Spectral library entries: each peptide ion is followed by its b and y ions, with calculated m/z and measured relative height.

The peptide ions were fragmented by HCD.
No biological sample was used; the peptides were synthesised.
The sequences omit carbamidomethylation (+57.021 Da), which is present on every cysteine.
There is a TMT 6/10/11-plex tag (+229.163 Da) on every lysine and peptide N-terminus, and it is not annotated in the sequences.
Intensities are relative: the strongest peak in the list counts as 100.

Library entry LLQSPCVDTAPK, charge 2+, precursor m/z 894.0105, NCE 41
343.2543;79 [b1]  376.2757;21 [y1]  456.3383;50 [b2]  473.3285;100 [y2]  544.3656;12 [y3]  584.3969;44 [b3]  645.4133;13 [y4]  671.4290;20 [b4]  760.4402;5 [y5]  859.5087;2 [y6]
928.5123;4 [b6]  1027.5808;1 [b7]  1116.5920;3 [y8]  1142.6077;5 [b8]  1203.6241;1 [y9]  1243.6554;2 [b9]

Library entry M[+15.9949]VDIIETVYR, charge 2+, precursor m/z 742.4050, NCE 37
175.1190;57 [y1]  338.1823;9 [y2]  377.2056;10 [b1]  437.2507;7 [y3]  538.2984;46 [y4]  591.3010;15 [b3]  667.3409;9 [y5]  704.3850;26 [b4]  780.4250;18 [y6]  817.4691;12 [b5]
893.5091;100 [y7]  946.5117;12 [b6]  1008.5360;37 [y8]  1047.5593;6 [b7]  1107.6045;44 [y9]  1309.6912;3 [b9]

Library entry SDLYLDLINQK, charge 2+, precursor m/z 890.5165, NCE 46
317.2022;11 [b1]  376.2757;15 [y1]  432.2292;100 [b2]  504.3343;7 [y2]  545.3132;34 [b3]  618.3773;10 [y3]  708.3766;25 [b4]  731.4613;3 [y4]  821.4606;8 [b5]  844.5453;2 [y5]
936.4876;44 [b6]  959.5723;1 [y6]  1049.5717;4 [b7]